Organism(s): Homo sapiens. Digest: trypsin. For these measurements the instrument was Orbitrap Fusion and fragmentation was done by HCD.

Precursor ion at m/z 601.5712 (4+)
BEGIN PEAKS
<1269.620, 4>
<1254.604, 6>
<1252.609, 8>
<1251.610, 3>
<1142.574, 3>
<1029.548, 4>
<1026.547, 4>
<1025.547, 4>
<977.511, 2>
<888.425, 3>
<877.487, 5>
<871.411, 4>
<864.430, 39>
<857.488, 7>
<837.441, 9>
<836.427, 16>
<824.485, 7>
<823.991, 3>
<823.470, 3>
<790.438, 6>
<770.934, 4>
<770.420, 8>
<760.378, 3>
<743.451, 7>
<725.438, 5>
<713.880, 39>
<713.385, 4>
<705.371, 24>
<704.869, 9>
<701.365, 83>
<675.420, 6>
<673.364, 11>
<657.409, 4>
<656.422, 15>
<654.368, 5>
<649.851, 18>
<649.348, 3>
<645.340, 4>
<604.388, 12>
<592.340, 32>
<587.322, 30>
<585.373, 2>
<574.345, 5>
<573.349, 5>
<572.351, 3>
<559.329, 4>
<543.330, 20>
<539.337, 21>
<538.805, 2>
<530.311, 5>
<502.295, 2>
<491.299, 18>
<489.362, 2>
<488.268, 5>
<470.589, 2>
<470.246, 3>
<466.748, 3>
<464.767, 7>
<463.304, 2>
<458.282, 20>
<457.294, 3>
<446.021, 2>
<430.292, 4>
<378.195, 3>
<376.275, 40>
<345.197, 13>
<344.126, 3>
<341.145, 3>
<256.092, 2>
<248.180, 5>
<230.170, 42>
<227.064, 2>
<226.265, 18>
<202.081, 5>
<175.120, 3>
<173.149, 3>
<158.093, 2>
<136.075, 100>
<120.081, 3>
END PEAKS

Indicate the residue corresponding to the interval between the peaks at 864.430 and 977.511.
The interval measures 113.081 and matches leucine or isoleucine (L/I), residue mass 113.084.

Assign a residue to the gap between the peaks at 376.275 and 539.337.
A difference of 163.062 is observed; it matches tyrosine (Y), residue mass 163.063.

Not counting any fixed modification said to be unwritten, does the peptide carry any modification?
Affirmative: a TMT 6/10/11-plex tag on the N-terminus, a TMT 6/10/11-plex tag on K10 and a TMT 6/10/11-plex tag on K14.

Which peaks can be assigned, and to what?
y1+: 376.275
y2+: 539.337
y3+: 654.368
y6++: 592.340
y7++: 649.851
y8++: 713.880
y9++: 770.420
b1+: 345.197
b2+: 458.282
b3+: 587.322
b4+: 701.365
b5+: 864.430
b6+: 977.511
y8-H2O++: 704.869
y8-NH3++: 705.371
a2+: 430.292
a3+: 559.329
a5+: 836.427
internal-DGK[+229.1629]: 530.311
internal-DGK[+229.1629]D: 645.340
immonium Y: 136.075
intact tag: 230.170

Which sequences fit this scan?
1) [+229.1629]-DIENYIQDGK[+229.1629]DDYK[+229.1629] (prob. 0.99)

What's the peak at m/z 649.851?
Identity of m/z 649.851: y7++ - the last 7 residues (DGKDDYK), charge 2+.